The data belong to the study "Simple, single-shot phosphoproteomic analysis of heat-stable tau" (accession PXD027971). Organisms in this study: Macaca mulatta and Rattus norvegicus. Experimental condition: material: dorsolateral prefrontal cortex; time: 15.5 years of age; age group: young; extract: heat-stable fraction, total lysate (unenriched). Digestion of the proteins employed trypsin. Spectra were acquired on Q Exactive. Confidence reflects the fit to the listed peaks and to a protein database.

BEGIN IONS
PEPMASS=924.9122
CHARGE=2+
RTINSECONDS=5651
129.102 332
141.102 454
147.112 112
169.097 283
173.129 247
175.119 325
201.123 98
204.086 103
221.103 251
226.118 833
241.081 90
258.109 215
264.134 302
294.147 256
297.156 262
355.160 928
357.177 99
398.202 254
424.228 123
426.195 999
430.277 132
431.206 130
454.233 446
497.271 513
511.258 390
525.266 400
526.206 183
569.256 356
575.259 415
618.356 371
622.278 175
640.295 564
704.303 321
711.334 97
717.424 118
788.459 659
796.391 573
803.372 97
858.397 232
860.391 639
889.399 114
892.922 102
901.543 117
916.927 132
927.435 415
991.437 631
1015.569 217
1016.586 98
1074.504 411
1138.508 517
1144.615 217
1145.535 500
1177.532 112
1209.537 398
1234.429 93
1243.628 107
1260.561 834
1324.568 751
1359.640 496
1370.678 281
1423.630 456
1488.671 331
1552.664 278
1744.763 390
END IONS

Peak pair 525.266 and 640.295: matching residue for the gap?
Peak-to-peak difference 115.029; matches aspartate (D), residue mass 115.027.

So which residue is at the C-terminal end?
Lysine, i.e. K.

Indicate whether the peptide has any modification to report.
Yep: oxidation on M16.

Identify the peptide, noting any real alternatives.
APQEVDAFMGVESGHM[+15.9949]K 0.99

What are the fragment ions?
y1-H2O = 129.10 | a2 = 141.10 | y1 = 147.11 | b2 = 169.10 | int PQ = 226.12 | int QE = 258.11 | y2 = 294.15 | b3 = 297.16 | int PQE = 355.16 | int QEV = 357.18 | a4 = 398.20 | y4-CH4SO = 424.23 | b4 = 426.20 | y3 = 431.21 | a5 = 497.27 | y5-CH4SO = 511.26 | b5 = 525.27 | int PQEVD = 569.26 | y5 = 575.26 | b6-H2O = 622.28 | b6 = 640.30 | y6 = 704.30 | b7 = 711.33 | y8-CH4SO = 796.39 | y7 = 803.37 | b8 = 858.40 | y8 = 860.39 | y16^2+ = 889.40 | y9-CH4SO = 927.44 | y9 = 991.44 | y10-CH4SO = 1074.50 | y10 = 1138.51 | b11 = 1145.54 | y11 = 1209.54 | y12-CH4SO = 1260.56 | y12 = 1324.57 | y13-CH4SO = 1359.64 | y13 = 1423.63 | y14-CH4SO = 1488.67 | y14 = 1552.66